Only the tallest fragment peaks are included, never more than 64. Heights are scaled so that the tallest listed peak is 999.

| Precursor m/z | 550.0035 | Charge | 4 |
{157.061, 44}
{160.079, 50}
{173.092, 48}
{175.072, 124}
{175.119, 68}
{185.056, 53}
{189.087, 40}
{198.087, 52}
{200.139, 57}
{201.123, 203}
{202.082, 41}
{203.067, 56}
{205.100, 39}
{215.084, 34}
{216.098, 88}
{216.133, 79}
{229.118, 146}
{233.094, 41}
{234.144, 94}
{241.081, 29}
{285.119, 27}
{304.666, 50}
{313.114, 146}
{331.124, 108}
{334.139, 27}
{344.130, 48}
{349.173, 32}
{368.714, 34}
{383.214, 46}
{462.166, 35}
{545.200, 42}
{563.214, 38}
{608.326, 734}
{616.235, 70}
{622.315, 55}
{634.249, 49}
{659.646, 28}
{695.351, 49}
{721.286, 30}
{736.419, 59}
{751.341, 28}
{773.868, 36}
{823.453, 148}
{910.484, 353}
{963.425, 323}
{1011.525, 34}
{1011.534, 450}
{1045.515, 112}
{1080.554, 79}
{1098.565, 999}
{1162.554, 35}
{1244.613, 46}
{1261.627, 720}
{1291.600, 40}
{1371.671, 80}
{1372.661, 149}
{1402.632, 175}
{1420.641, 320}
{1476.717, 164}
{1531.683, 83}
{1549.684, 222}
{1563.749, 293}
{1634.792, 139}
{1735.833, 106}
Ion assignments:
y1: 175.119
y3: 383.214
y5: 608.326
y5++: 304.666
y6: 736.419
y6++: 368.714
y7: 823.453
y8: 910.484
y9: 1011.534
y10: 1098.565
y11: 1261.627
y12++: 695.351
y13: 1476.717
y14: 1563.749
y15: 1634.792
y16: 1735.833
b2: 203.067
b3: 331.124
b4: 462.166
b5: 563.214
b6: 634.249
b7: 721.286
y10-H2O: 1080.554
y11-H2O++: 622.315
y12-H2O: 1371.671
y12-NH3: 1372.661
y14-NH3++: 773.868
b2-H2O: 185.056
b3-H2O: 313.114
b5-H2O: 545.200
b6-H2O: 616.235
a2: 175.072
internal TA: 173.092
internal ST: 189.087
internal SQ-H2O: 198.087
internal MT-CO: 205.100
internal MT-H2O: 215.084
internal SQ: 216.098
internal SK: 216.133
internal MT: 233.094
Leading candidate: DSQMTASSQYSTSSKPQHAR
Confidence: 0.99
Mods: none; Chemical formula: C88H141N29O35S; Precursor mass error: -0.8 ppm; Matched intensity: 73%; Cleavages seen: 16 of 19; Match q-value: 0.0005

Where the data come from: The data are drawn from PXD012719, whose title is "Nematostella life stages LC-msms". Origin (species): Nematostella vectensis. Cleavage enzyme: trypsin. Tandem mass spectra were obtained on Q Exactive. The software merged each recognised isotope cluster into one peak at charge 1.